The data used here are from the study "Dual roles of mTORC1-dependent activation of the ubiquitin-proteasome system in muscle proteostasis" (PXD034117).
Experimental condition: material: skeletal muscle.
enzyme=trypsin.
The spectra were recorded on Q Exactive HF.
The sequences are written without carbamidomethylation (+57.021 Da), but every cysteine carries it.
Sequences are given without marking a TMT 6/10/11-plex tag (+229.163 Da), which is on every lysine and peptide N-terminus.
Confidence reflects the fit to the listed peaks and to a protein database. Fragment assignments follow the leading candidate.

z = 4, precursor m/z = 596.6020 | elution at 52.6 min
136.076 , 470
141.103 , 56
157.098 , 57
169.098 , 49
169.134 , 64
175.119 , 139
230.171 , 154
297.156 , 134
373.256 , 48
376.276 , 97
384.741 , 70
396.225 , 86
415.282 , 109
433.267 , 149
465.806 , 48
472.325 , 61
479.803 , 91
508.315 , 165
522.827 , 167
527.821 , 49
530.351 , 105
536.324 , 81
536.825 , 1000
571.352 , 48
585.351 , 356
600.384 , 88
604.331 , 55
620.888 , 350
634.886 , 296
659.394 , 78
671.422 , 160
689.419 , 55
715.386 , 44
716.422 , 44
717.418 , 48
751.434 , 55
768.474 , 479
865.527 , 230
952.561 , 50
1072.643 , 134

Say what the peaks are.
b6++ (536.83); y7 (768.47); imm. Y (136.08); b7++ (585.35); b8++ (634.89); y8 (865.53); b5++ (508.32); y6 (671.42); whole tag (230.17); y8++ (433.27); y1 (175.12); b6 (1072.64); internal PAQ (297.16); b3++ (415.28); b4++ (479.80); y5 (600.38); internal PAQV (396.23); y7++ (384.74); y4 (472.33); internal PA-CO (141.10); y9 (952.56); b6-H2O++ (527.82); internal PA (169.10); y3 (373.26); b9++ (716.42)

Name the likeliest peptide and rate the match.
KLEEGGPVYSPPAQVVVR 99%

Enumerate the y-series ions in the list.
y1, y3, y4, y5, y6, y7, y8 and y9.

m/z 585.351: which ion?
The peak at m/z 585.351 is b7++: the first 7 residues (KLEEGGP), charge 2+.

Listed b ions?
b3, b4, b5, b6, b7, b8 and b9.